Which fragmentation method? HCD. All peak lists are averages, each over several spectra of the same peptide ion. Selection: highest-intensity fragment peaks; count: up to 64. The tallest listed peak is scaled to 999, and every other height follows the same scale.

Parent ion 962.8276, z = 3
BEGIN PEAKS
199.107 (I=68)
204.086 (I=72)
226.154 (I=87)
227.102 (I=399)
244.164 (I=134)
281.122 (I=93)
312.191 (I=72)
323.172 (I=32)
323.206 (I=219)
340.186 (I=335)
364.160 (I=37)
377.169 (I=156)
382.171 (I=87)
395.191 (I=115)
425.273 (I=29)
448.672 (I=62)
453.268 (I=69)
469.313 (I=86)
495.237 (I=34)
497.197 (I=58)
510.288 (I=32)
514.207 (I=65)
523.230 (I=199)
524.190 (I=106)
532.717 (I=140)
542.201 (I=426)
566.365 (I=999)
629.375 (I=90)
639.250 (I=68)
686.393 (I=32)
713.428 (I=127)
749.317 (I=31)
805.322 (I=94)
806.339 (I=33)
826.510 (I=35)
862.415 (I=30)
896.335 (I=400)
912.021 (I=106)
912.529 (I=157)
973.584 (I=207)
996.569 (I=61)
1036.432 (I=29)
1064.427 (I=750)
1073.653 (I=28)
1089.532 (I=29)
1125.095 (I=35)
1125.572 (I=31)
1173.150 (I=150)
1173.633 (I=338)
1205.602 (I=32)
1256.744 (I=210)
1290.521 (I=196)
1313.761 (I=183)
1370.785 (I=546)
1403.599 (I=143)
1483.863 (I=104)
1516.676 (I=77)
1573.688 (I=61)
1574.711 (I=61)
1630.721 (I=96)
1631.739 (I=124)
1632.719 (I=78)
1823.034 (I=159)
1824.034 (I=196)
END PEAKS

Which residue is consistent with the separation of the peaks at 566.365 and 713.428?
Difference 147.063, in line with phenylalanine (F) (residue mass 147.068).

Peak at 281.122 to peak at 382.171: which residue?
Taking the difference yields 101.049, in agreement with threonine (T), residue mass 101.048.

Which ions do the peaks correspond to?
244.164 = y2 +PK; 469.313 = y4 +PK; 566.365 = y5 +P; 713.428 = y6 +F; 826.510 = y7 +L; 973.584 = y8 +F; 1256.744 = y11 +PSV; 1313.761 = y12 +G; 1370.785 = y13 +G; 1483.863 = y14 +L; 1823.034 = y17 +PEL; 912.021 = y17++; 1173.150 = y22++; 281.122 = b2 +TH(+42.01); 382.171 = b3 +T; 542.201 = b4 +C(+57.02); 639.250 = b5 +P; 896.335 = b7 +PC(+57.02); 448.672 = b7++; 497.197 = b8++ +P; 1064.427 = b9 +A; 532.717 = b9++; 1290.521 = b11 +PE; 1403.599 = b12 +L; 1516.676 = b13 +L; 1573.688 = b14 +G; 1630.721 = b15 +G; 226.154 = y2-H2O; 364.160 = b3-H2O; 524.190 = b4-H2O; 514.207 = a4; 1036.432 = a9; 199.107 = PE-CO internal; 227.102 = PE internal; 323.206 = PPK internal; 340.186 = PEL internal; 395.191 = PAPE internal; 453.268 = PELL internal; 510.288 = PELLG internal; 523.230 = PPC(+57.02)PA internal; 912.529 = y17++ isotope; 1173.633 = y22++ isotope; 1574.711 = b14 isotope; 1631.739 = b15 isotope; 1632.719 = b15 2nd isotope; 1824.034 = y17 isotope

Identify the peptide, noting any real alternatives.
TH(+42.01)TC(+57.02)PPC(+57.02)PAPELLGGPSVFLFPPKPK, very high

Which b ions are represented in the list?
b2, b3, b4, b5, b7, b8, b9, b11, b12, b13, b14 and b15.